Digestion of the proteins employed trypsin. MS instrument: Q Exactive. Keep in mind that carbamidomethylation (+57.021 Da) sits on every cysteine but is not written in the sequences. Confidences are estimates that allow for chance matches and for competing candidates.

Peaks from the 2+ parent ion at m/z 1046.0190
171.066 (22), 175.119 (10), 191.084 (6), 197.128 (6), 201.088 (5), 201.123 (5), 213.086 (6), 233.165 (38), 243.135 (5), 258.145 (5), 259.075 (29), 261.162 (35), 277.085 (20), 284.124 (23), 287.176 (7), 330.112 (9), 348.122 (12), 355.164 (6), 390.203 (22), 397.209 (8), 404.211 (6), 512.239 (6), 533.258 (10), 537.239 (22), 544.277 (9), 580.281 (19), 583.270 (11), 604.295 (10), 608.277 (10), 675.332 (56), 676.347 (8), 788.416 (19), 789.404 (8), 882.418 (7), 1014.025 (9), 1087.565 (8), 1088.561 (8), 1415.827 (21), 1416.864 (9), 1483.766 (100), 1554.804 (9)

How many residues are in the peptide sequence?
19 residues long.

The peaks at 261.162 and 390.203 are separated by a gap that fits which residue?
A difference of 129.041 is observed; it matches glutamate (E), residue mass 129.043.

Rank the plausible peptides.
FLEM[Oxidation]APADLDALIAAEEQK
Certainty: 0.99
Not ruled out: -

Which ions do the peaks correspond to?
201.088 = internal AE, 233.165 = a2, 243.135 = internal LE, 258.145 = y2-NH3, 259.075 = internal EM[Oxidation]-H2O, 261.162 = b2, 277.085 = internal EM[Oxidation], 284.124 = internal PAD, 330.112 = internal EM[Oxidation]A-H2O, 348.122 = internal EM[Oxidation]A, 355.164 = internal APAD, 390.203 = b3, 397.209 = internal PADL, 404.211 = y3, 512.239 = internal PADLD, 533.258 = y4, 537.239 = b4, 544.277 = b5-CH4SO, 580.281 = a5, 583.270 = internal PADLDA, 604.295 = y5, 608.277 = b5, 675.332 = y6, 788.416 = y7, 1014.025 = precursor-CH4SO^2, 1087.565 = y10, 1088.561 = y10+i, 1483.766 = y14, 1554.804 = y15